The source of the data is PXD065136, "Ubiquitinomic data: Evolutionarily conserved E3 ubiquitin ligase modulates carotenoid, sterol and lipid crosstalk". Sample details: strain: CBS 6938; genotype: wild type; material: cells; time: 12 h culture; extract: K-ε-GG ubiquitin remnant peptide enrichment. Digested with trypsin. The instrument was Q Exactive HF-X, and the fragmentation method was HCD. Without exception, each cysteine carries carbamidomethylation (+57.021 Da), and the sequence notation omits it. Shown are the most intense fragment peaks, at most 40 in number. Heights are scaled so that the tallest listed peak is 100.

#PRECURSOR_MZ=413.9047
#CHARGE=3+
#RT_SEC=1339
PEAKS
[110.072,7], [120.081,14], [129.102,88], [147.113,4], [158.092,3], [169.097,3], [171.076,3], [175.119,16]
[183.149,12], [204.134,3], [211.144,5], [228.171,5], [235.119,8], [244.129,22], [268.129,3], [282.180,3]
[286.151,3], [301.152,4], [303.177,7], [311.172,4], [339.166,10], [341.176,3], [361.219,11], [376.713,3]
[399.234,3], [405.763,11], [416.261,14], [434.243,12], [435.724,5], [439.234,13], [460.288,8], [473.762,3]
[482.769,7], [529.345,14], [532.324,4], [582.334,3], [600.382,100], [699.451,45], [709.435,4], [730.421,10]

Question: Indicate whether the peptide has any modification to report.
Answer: Nope.

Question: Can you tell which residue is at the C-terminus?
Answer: The residue is arginine (R).

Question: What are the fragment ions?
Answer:
y1 175.119
y3 361.219
y4 460.288
y7 730.421
y8^2 434.243
y9^2 482.769
b6^2 341.176
y1-NH3 158.092
y9-H2O^2 473.762
Imm-H 110.072
Imm-F 120.081

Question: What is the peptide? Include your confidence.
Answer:
1. FKPHGNVVSVR (confidence 99%)

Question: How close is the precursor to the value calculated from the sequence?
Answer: The m/z should be 413.9034 in theory, so the error is +3.1 ppm.